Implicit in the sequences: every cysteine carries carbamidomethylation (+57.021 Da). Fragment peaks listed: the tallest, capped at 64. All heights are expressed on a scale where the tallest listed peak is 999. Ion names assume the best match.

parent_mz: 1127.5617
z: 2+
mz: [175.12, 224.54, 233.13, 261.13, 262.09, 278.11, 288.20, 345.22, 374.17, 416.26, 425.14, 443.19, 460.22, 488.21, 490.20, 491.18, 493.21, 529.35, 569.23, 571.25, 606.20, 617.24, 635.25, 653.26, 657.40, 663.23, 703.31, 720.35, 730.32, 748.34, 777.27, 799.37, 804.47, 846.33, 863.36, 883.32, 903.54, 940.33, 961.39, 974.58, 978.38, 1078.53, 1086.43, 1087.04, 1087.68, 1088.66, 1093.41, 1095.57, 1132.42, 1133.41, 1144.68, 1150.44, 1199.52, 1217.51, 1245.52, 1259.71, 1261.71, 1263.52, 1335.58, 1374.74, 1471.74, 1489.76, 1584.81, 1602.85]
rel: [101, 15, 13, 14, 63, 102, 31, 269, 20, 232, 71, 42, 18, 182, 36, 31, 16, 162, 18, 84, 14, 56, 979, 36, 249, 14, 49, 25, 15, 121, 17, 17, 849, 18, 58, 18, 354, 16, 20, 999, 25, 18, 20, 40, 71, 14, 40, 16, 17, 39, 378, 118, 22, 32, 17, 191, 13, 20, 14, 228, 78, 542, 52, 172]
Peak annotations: 175.12 (y1 +R), 288.20 (y2 +L), 345.22 (y3 +G), 416.26 (y4 +A), 529.35 (y5 +L), 657.40 (y6 +Q), 804.47 (y7 +F), 903.54 (y8 +V), 974.58 (y9 +A), 1144.68 (y11 +GI), 1259.71 (y12 +D), 1374.74 (y13 +D), 1489.76 (y14 +D), 1602.85 (y15 +L), 374.17 (b3-NH3), 488.21 (b4-NH3), 635.25 (b5-NH3), 748.34 (b6-NH3), 863.36 (b7-NH3), 978.38 (b8-NH3), 1093.41 (b9-NH3), 1150.44 (b10-NH3), 1263.52 (b11-NH3), 233.13 (M[+15.9949]L-CO internal), 261.13 (M[+15.9949]L internal), 262.09 (NM[+15.9949] internal), 278.11 (YN internal), 490.20 (NM[+15.9949]LD internal), 491.18 (M[+15.9949]LDD internal)
Ranking:
1. QVYNM[+15.9949]LDDDGIAVFQLAGLR [secure]
Mods: oxidation on M5; Chemical formula: C99H156N26O32S; Theoretical neutral mass: 2253.1100 Da; Error: -0.5 ppm; Bonds covered: 14 of 19; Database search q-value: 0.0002; Species: Sordaria macrospora; Order not shown by the fragments: Q1-M5, G10-I11

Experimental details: Sample origin: Sordaria macrospora. The study asks which proteins interact with the putative nucleoporin POM33 in Sordaria macrospora, and whether it anchors the STRIPAK complex. TagRFP-T pulldowns from a POM33-TagRFP-T complemented deletion strain were compared with a free TagRFP-T control strain, with three biological replicates in two independent experiments, followed by label-free quantification. Conditions of this sample: material: mycelium; medium: biomalt maize medium (BMM), liquid; time: 3 days growth; extract: anti-TagRFP-T pulldown, in-gel tryptic digest. Cleavage enzyme: trypsin. The mass spectrometer was Q Exactive HF. Where isotope peaks gave a fragment's charge, it was converted to its singly charged m/z.